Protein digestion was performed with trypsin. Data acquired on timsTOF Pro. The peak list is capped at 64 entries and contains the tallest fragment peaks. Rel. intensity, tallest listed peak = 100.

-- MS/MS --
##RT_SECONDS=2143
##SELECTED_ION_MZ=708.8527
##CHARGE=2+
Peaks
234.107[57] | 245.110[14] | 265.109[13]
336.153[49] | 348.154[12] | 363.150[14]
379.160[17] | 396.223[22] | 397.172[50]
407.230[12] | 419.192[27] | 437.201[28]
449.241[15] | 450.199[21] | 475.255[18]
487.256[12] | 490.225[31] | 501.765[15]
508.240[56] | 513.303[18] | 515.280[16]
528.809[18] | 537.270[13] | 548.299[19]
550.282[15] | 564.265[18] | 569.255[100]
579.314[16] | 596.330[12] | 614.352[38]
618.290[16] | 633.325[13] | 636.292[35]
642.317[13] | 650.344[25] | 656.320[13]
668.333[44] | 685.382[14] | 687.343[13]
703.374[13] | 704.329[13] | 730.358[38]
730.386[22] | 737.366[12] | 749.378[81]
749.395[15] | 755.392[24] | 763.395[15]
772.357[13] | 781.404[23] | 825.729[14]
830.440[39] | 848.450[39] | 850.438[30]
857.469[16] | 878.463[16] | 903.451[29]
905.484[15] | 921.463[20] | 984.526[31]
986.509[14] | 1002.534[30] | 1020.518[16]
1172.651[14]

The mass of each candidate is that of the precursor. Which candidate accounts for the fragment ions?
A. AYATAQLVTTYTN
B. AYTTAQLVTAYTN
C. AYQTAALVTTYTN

Option: B; peptide: AYTTAQLVTAYTN. Compare the matched b and y ions: 3 for A, 12 for B and 3 for C.

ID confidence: very high, 99%
Peaks accounted for: [(234.107, "y2"), (336.153, "b3"), (379.160, "y3-H2O"), (397.172, "y3"), (419.192, "b4-H2O"), (437.201, "b4"), (450.199, "y4-H2O"), (490.225, "b5-H2O"), (508.240, "b5"), (569.255, "y5"), (618.290, "b6-H2O"), (636.292, "b6"), (668.333, "y6"), (749.378, "b7"), (763.395, "y7-H2O"), (781.404, "y7"), (830.440, "b8-H2O"), (848.450, "b8"), (1002.534, "b10-H2O"), (1020.518, "b10")]